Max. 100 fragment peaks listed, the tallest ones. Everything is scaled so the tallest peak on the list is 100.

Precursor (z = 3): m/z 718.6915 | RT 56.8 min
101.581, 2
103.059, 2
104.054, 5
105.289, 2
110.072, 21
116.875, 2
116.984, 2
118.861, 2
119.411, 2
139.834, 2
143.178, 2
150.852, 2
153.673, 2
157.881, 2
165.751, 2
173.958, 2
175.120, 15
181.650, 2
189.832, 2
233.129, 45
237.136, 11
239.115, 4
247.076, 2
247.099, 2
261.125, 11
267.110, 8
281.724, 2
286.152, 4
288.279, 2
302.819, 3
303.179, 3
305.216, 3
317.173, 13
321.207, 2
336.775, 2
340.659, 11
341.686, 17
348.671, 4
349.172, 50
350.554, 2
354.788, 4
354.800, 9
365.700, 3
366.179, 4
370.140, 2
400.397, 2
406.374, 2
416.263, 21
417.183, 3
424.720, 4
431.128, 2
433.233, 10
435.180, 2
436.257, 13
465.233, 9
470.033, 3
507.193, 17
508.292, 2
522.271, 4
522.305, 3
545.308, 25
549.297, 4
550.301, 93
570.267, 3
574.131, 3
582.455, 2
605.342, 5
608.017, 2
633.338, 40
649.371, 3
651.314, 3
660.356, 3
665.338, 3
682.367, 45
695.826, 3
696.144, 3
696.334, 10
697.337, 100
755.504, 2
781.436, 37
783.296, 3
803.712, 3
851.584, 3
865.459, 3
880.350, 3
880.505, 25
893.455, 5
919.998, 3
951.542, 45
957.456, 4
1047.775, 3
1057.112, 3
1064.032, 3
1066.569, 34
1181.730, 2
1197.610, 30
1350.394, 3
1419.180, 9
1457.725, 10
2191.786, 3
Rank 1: [TMTpro]-MNM[Oxidation]PYMDAVVHEIQR [0.99]
Precursor mass error: +6.2 ppm
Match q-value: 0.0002
Organism: Mus musculus
Residues the ladder does not order: P4-Y5
Assignments: 697.337 [b3], 550.301 [b2], 951.542 [y8], 682.367 [y5], 233.129 [internal PY-CO], 633.338 [b3-CH4SO], 781.436 [y6], 1066.569 [y9], 1197.610 [y10], 880.505 [y7], 545.308 [y4], 416.263 [y3], 110.072 [imm(H)], 507.193 [internal PYMD], 341.686 [y5++], 175.120 [y1], 436.257 [b1], 237.136 [internal VH], 261.125 [internal PY], 1457.725 [y12], 267.110 [internal HE], 104.054 [imm(M)], 893.455 [b5-CH4SO], 286.152 [y2-NH3], 957.456 [b5], 239.115 [internal HE-CO], 366.179 [internal VHE], 303.179 [y2], 305.216 [whole tag], 665.338 [y5-NH3], 417.183 [internal MDAV], 522.305 [a2], 247.076 [internal MD]

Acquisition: organism=Mus musculus. Sample conditions: run type: fraction series; material: white adipose tissue; fraction: basic pH reverse phase fraction 34. The proteins had been digested by trypsin. Recorded with HCD fragmentation (instrument: Q Exactive HF).